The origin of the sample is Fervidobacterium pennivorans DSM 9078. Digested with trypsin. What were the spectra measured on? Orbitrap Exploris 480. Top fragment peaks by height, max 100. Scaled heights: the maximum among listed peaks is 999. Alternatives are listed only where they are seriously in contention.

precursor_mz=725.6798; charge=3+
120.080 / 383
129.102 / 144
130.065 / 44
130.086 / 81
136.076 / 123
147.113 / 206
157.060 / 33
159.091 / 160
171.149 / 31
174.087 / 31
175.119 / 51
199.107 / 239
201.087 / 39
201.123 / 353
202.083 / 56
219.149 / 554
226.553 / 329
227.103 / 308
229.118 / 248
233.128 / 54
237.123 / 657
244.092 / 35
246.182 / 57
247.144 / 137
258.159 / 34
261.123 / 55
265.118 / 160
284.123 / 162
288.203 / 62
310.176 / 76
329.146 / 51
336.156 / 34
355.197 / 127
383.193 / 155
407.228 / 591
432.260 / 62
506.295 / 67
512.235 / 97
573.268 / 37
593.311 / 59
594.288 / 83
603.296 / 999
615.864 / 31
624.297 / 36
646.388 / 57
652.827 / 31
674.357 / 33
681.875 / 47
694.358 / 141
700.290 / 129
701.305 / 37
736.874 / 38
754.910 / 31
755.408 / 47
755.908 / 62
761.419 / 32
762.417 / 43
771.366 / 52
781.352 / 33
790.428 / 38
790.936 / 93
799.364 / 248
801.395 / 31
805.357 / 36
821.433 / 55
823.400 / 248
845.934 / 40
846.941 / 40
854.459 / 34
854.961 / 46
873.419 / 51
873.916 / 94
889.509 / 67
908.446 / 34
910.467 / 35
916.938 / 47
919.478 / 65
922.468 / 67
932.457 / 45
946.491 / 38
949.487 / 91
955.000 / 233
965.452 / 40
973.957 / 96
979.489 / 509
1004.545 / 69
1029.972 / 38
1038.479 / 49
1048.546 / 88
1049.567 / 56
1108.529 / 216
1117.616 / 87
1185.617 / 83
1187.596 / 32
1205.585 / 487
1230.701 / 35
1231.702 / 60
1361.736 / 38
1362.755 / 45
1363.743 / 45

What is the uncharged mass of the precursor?
The m/z less the proton mass (1.00728), all multiplied by 3, is 2174.018 Da.

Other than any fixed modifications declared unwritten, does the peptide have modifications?
No, there is none to report.

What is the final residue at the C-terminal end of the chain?
K, lysine.

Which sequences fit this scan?
VENSGSETWHVQFNQWVK
Certainty: 0.99

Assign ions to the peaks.
120.080 = F immonium, 201.123 = a2, 229.118 = b2, 147.113 = y1, 159.091 = W immonium, 129.102 = y1-H2O, 973.957 = y16²⁺, 873.916 = y14²⁺+i, 949.487 = y7, 1048.546 = y8, 1185.617 = y9, 130.086 = y1-NH3, 432.260 = y3, 593.311 = y9²⁺, 246.182 = y2, 821.433 = y6, 873.419 = y14²⁺, 1038.479 = y17²⁺, 916.938 = y15²⁺, 932.457 = y7-NH3, 965.452 = y16-NH3²⁺, 1029.972 = y17-NH3²⁺, 736.874 = y11²⁺, 674.357 = y5, 801.395 = y12²⁺
Probably mixed in: TYAEQAFMILDKDKTEIR (3+, m/z 724.70): 175.119 = y1, 265.118 = b2, 288.203 = y2, 336.156 = b3, 646.388 = y5, 761.419 = y6, 889.509 = y7, 1117.616 = y9, 1230.701 = y10, 1361.736 = y11